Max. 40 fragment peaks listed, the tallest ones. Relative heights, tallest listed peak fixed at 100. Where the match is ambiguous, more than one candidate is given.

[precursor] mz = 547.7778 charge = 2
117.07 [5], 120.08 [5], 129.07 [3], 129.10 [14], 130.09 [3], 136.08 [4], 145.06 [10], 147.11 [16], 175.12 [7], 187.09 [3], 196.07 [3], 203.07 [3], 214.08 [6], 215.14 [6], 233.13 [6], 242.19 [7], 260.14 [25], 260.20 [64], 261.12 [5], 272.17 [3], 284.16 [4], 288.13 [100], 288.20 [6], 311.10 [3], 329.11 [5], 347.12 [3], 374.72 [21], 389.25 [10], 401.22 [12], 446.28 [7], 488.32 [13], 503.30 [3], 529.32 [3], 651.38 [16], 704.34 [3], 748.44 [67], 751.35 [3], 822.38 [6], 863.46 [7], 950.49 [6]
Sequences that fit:
1) GSSDPYVTLR | 0.75
2) something else | 0.25
Identified fragments:
117.07 [5] [a2], 120.08 [5] [?], 129.07 [3] [?], 129.10 [14] [?], 130.09 [3] [?], 136.08 [4] [immonium Y], 145.06 [10] [b2], 147.11 [16] [?], 175.12 [7] [y1], 187.09 [3] [?], 196.07 [3] [?], 203.07 [3] [?], 214.08 [6] [b3-H2O], 215.14 [6] [?], 233.13 [6] [?], 242.19 [7] [?], 260.14 [25] [?], 260.20 [64] [?], 261.12 [5] [?], 272.17 [3] [?], 284.16 [4] [?], 288.13 [100] [?], 288.20 [6] [y2], 311.10 [3] [?], 329.11 [5] [b4-H2O], 347.12 [3] [b4], 374.72 [21] [y6 2+], 389.25 [10] [y3], 401.22 [12] [?], 446.28 [7] [?], 488.32 [13] [y4], 503.30 [3] [?], 529.32 [3] [?], 651.38 [16] [y5], 704.34 [3] [?], 748.44 [67] [y6], 751.35 [3] [?], 822.38 [6] [?], 863.46 [7] [y7], 950.49 [6] [y8]

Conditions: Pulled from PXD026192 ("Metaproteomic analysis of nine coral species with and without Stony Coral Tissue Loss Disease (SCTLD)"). Digest: trypsin. MS/MS acquired on Orbitrap Fusion Lumos.